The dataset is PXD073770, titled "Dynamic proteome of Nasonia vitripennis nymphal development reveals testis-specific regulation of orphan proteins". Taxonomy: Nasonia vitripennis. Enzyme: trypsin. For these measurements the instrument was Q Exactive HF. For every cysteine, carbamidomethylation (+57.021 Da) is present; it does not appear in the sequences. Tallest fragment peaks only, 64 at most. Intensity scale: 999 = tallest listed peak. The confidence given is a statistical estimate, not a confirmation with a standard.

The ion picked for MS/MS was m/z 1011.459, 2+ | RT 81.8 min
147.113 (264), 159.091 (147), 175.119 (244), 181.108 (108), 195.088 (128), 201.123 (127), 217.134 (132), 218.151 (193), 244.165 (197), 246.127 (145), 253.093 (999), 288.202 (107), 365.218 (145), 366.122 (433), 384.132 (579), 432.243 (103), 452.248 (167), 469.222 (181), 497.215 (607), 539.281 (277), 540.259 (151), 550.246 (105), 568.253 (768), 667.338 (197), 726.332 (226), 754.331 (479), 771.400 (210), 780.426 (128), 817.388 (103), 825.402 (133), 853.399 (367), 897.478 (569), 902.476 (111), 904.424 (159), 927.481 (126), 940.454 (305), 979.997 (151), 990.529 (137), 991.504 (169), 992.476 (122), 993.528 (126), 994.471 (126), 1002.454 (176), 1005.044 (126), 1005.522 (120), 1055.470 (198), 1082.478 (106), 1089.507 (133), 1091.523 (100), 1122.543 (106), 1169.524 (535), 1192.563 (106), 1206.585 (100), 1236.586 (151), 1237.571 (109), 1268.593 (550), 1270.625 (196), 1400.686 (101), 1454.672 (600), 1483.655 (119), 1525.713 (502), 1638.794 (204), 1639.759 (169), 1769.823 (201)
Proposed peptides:
- HDMLAWVNDCLQSSFAK	0.99
Formula: C88H132N24O27S2
Theoretical neutral mass: 2020.9135 Da
Bond coverage: 15 of 16
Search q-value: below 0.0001
Protein match: Microtubule-associated protein RP/EB family member 1 (100116194, A0A7M7HB47)
Protein positions: 18-34
Organism: Nasonia vitripennis
Precursor neutral mass: 2020.903 Da
Labelled peaks: 147.113 [y1+], 159.091 [imm W], 201.123 [y2-NH3+], 218.151 [y2+], 253.093 [b2+], 365.218 [y3+], 366.122 [b3-H2O+], 384.132 [b3+], 452.248 [y4+], 469.222 [a4+], 497.215 [b4+], 539.281 [y5+], 540.259 [a5+], 550.246 [b5-H2O+], 568.253 [b5+], 667.338 [y6+], 754.331 [b6+], 780.426 [y7+], 825.402 [a7+], 853.399 [b7+], 940.454 [y8+], 1002.454 [precursor-H2O++], 1055.470 [y9+], 1082.478 [b9+], 1169.524 [y10+], 1268.593 [y11+], 1454.672 [y12+], 1483.655 [b12+], 1525.713 [y13+], 1638.794 [y14+], 1769.823 [y15+]